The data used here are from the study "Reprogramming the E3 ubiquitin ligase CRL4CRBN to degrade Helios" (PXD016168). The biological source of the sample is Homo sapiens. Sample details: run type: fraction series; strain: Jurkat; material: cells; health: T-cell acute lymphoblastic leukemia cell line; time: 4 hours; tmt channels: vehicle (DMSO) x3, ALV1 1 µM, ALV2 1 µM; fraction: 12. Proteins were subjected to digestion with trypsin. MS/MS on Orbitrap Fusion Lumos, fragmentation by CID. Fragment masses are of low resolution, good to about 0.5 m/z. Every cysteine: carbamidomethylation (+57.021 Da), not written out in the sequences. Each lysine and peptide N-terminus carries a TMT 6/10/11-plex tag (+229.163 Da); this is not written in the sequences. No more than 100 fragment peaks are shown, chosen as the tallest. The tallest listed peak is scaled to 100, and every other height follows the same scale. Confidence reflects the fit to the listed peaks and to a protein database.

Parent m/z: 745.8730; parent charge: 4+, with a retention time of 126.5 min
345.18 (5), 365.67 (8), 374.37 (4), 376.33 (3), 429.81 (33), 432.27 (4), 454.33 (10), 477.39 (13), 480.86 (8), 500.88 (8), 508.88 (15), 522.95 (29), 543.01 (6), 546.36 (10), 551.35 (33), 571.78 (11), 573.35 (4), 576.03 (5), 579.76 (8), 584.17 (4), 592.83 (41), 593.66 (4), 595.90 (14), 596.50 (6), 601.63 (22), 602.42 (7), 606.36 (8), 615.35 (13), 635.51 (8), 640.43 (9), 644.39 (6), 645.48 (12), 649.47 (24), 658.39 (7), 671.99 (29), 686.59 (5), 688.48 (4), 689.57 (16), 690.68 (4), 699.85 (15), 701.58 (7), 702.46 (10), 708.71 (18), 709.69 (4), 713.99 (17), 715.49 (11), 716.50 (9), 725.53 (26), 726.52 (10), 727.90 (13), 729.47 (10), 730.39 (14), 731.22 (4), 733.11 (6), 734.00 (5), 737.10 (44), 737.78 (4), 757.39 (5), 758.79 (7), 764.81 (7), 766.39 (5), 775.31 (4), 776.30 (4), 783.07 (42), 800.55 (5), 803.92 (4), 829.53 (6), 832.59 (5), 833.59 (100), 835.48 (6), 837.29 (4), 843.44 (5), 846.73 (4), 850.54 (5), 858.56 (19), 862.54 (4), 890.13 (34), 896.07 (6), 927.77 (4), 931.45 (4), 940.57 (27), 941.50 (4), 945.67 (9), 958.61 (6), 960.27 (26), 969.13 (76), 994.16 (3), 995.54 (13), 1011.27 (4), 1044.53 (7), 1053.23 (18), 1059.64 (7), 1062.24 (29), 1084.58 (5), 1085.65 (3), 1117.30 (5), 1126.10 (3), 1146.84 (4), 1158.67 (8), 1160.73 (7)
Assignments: 376.33 y1 +K; 477.39 y2 +T; 689.57 y4 +PN(+0.98); 645.48 y9^2; 725.53 y10^2 +C; 783.07 y11^2 +D; 833.59 y12^2 +T; 890.13 y13^2 +L; 940.57 y14^2 +T; 969.13 y15^2 +G; 1062.24 y16^2 +W; 454.33 b2 +SH; 730.39 b4 +FE; 858.56 b5 +Q; 429.81 b5^2; 1044.53 b6 +W; 522.95 b6^2; 551.35 b7^2 +G; 945.67 b14^2; 708.71 y16^3 or b10^2; 690.68 y4+i; 731.22 b4+i
Potential peptides:
#1 SHFEQWGTLTDCVVMRDPN(+0.98)TK, fairly high, 95%
PTMs: deamidation on N19
Formula: C124[13C]8H204N32[15N]2O40S2
Mass error: +0.1 ppm
Backbone bonds with an ion: 14 of 20
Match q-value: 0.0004
Neutral mass: 2979.463 Da